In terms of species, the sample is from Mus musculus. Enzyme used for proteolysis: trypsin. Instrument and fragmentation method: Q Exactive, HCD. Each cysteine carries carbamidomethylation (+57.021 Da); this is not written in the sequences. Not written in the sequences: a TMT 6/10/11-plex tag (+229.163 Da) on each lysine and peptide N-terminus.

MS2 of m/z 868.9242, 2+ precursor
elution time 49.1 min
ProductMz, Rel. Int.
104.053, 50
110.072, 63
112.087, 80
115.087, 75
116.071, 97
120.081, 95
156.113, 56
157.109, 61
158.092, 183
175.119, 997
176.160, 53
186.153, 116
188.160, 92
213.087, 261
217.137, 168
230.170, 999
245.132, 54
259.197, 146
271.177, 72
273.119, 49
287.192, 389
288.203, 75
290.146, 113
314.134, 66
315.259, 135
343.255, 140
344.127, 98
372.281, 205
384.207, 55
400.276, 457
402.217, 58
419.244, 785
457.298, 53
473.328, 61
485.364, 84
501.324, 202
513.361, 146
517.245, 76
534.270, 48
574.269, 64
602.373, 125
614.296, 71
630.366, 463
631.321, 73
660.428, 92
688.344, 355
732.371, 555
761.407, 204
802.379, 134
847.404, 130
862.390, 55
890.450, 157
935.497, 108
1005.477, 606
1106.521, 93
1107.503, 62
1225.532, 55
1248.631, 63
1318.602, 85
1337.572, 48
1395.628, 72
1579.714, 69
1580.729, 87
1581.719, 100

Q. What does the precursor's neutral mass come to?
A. 1735.834 Da, obtained as 2 × (m/z − 1.00728).

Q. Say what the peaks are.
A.
immonium M	104.05
immonium R-17	112.09
y1-18	157.11
y1-17	158.09
y1	175.12
internal-PD	213.09
internal-ML-28	217.14
whole tag	230.17
internal-ML	245.13
a1	259.20
y2-17	271.18
b1	287.19
y2	288.20
internal-DTP	314.13
internal-PDM	344.13
a2	372.28
b2	400.28
y3-17	402.22
y3	419.24
a3	473.33
b3	501.32
y4-17	517.25
y4	534.27
a4	602.37
y5-17	614.30
b4	630.37
y5	631.32
y6	732.37
b5	761.41
y7	847.40
b6	890.45
b7	1005.48
b8	1106.52
b10	1318.60
y11	1337.57

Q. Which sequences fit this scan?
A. GLTEMEDTPDMLR (99%)
Apparently also in the isolation window: IGIFSENEEVTDR, charge 2, m/z 869.45; its peaks: y2 290.15, b3 513.36, b4 660.43, y7 862.39, y10 1225.53, b9 1248.63